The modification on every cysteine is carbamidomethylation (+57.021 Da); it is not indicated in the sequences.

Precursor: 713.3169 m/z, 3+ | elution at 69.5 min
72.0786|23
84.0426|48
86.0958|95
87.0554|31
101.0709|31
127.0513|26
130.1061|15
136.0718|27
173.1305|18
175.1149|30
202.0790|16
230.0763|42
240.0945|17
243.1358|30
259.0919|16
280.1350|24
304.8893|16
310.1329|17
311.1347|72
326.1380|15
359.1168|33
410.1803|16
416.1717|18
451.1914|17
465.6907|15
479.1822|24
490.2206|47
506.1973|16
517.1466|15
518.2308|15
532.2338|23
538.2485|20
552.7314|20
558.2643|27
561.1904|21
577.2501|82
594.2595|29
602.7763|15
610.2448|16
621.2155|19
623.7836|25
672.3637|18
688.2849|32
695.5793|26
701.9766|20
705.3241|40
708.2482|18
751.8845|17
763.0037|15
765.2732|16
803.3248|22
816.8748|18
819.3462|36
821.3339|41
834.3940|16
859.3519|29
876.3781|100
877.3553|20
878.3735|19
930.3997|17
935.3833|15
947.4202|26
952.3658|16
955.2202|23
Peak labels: 490.2206 y4, 577.2501 y5 +S, 705.3241 y6 +Q, 819.3462 y7 +N, 410.1803 y7²⁺, 876.3781 y8 +G, 947.4202 y9 +A, 538.2485 y10²⁺ +Q, 816.8748 y15²⁺, 230.0763 b2 +ND, 359.1168 b3 +E, 506.1973 b4 +F, 621.2155 b5 +D, 708.2482 b6 +S, 821.3339 b7 +L, 416.1717 y3-NH3, 688.2849 y6-NH3, 859.3519 y8-NH3, 930.3997 y9-NH3, 465.6907 y9-NH3²⁺, 594.2595 y11-NH3²⁺, 803.3248 b7-H2O, 87.0554 a1, 202.0790 a2, 243.1358 LE internal, 259.0919 EE internal, 86.0958 imm(L/I), 101.0709 imm(Q)
Peptide matches:
* NDEFDSLLEQAGNQSGEER	near certain, 99%
Chemical formula: C86H132N26O38
Monoisotopic mass: 2136.9196 Da
Precursor error: +4.3 ppm
Matched intensity: 54%
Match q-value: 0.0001
Protein: ABC-type dipeptide/oligopeptide/nickel transport system, substrate binding protein (dppA, I3R7C1)
Species: Haloferax mediterranei
Order not fixed by the main ion series: N1-D2, L8-E9, G16-R19

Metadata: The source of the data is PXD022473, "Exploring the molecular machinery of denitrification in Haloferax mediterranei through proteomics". This sample is of Haloferax mediterranei ATCC 33500 origin. The study characterises the membrane proteome of the haloarchaeon Haloferax mediterranei grown anaerobically with nitrate (denitrifying conditions). Membranes were solubilised with Triton X-100 into micelles, which were enriched for denitrification enzymes by two anion-exchange chromatography steps, and the crude extract and eluates were analysed by LC-MS/MS. Experimental condition: strain: R-4 (ATCC 33500); material: membrane fraction (detergent micelles); genotype: wild type; treatment: anaerobic with 50 mM nitrate (denitrifying); time: 6 days anaerobic incubation; medium: 20% salt water with 0.5% yeast extract; extract: Triton X-100 solubilised membrane proteins; method: reversed-phase peptide LC, positive ESI QTOF, Auto MS/MS. Digested with trypsin. Fragmentation | CID.